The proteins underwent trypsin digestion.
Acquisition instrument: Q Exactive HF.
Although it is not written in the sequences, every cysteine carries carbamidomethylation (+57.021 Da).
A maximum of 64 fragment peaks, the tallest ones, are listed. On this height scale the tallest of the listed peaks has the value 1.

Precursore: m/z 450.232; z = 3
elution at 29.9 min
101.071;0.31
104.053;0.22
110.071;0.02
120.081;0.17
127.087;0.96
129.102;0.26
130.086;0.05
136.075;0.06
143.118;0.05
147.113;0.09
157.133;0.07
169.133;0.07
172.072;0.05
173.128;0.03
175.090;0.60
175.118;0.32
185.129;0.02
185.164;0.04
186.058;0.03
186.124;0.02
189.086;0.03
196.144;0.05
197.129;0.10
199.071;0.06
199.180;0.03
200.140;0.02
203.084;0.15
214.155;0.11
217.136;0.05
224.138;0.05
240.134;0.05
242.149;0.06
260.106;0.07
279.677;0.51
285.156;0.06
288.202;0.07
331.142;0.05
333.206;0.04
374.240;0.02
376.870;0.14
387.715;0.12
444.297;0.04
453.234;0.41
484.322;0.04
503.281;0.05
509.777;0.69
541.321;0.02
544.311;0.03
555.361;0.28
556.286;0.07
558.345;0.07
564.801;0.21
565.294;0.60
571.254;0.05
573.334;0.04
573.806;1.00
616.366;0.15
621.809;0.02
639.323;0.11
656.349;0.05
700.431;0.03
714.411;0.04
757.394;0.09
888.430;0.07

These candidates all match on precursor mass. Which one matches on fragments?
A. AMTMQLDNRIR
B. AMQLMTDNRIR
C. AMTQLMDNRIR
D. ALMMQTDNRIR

Answer B: AMQLMTDNRIR. Compare the matched b and y ions: 8 for A, 12 for B, 8 for C and 8 for D.

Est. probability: 0.99
Peak annotations: 175.118 y1, 288.202 y2, 444.297 y3, 558.345 y4, 279.677 y4++, 387.715 y6++, 453.234 y7++, 509.777 y8++, 573.806 y9++, 639.323 y10++, 203.084 b2, 331.142 b3, 541.321 y4-NH3, 656.349 y5-NH3, 757.394 y6-NH3, 888.430 y7-NH3, 564.801 y9-H2O++, 565.294 y9-NH3++, 175.090 a2, 214.155 internal-QL-CO, 242.149 internal-QL, 260.106 internal-MQ, 101.071 imm(Q), 104.053 imm(M)